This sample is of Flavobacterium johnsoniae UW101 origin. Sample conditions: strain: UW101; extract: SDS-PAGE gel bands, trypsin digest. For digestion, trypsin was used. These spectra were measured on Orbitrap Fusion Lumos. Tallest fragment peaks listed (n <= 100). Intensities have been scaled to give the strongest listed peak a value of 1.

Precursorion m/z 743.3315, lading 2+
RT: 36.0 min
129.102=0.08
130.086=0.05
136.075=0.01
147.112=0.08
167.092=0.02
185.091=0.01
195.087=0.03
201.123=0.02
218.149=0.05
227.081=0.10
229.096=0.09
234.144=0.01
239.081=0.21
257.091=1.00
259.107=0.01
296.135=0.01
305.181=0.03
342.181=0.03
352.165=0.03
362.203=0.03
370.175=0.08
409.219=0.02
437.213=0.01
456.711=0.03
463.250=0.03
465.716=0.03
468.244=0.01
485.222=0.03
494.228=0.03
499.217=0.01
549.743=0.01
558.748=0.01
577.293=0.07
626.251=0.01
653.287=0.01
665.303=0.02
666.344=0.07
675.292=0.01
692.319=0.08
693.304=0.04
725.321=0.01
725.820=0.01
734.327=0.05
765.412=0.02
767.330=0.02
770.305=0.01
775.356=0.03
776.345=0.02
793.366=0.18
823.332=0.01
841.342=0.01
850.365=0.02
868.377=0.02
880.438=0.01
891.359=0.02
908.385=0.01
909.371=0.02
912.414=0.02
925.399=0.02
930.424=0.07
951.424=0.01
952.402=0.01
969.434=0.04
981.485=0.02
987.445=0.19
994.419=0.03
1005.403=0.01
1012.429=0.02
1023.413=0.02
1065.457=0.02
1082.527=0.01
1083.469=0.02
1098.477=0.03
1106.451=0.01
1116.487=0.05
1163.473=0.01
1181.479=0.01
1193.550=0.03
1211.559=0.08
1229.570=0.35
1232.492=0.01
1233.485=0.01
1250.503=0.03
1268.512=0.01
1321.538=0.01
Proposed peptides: unknown